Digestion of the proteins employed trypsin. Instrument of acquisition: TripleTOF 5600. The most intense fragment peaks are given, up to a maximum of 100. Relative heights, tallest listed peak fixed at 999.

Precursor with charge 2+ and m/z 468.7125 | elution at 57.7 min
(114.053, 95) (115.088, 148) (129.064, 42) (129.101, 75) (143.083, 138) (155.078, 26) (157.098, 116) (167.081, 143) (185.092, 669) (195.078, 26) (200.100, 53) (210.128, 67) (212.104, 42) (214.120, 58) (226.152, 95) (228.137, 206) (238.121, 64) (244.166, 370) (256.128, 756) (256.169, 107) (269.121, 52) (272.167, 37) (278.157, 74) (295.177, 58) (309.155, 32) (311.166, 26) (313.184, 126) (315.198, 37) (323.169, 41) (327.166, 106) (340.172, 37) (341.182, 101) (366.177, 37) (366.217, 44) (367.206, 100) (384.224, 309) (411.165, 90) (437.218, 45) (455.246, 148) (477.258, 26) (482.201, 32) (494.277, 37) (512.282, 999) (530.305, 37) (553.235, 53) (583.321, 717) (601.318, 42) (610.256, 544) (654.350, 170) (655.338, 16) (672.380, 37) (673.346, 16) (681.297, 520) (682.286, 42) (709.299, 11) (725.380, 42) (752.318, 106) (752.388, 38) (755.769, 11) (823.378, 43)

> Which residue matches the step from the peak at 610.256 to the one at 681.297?
Gap 71.041: alanine (A), residue mass 71.037.

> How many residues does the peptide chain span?
10 amino acid residues.

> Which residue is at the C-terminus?
Arginine, symbol R.

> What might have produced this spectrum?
{"[Acetyl]-AAAAGGM[Oxidation]SSR": "95%"}

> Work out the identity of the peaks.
[(114.053, "b1"), (129.064, "internal AG"), (157.098, "a2"), (167.081, "b2-H2O"), (185.092, "b2"), (214.120, "internal AAA"), (228.137, "a3"), (238.121, "b3-H2O"), (256.128, "b3"), (309.155, "b4-H2O"), (327.166, "b4"), (366.177, "b5-H2O"), (553.235, "y5"), (610.256, "y6"), (681.297, "y7"), (823.378, "y9")]